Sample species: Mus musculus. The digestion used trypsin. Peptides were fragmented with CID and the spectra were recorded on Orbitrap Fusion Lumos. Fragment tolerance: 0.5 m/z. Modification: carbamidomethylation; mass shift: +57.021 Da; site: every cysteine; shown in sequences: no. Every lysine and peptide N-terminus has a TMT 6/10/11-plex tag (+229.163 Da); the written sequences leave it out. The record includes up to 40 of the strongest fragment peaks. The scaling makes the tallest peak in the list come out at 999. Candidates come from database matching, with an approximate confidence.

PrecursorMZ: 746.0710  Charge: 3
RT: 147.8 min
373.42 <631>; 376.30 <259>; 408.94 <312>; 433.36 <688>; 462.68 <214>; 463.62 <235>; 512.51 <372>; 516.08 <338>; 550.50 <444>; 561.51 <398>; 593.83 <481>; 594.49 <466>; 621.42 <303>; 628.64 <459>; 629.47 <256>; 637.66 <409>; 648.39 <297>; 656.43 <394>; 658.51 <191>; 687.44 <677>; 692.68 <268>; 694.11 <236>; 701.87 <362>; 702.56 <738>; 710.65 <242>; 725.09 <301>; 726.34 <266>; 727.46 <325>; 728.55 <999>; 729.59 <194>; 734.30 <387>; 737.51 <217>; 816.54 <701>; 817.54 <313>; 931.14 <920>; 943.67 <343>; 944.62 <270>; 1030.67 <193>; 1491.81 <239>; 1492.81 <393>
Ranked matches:
#1 VDLVSSLSSSSEAPSQGK - near certain
Modifications: only the fixed ones
Molecular formula: C89[13C]8H164N22[15N]2O35
Theoretical neutral mass: 2235.2000 Da
Share of listed intensity explained: 43%
Specificity: one end was not made by the enzyme
Stretches of unproven order: V1-V4, S5-L7, S9-E12
Peak labels: y1 376.30, y2 433.36, y3 561.51, y4 648.39, y5++ 373.42, y6 816.54, y6++ 408.94, b4 656.43, b7 943.67, b8 1030.67, b13 1491.81, b17++ 931.14, b9-H2O++ 550.50, b11-H2O++ 637.66, b13-H2O++ 737.51, y6 iso1 817.54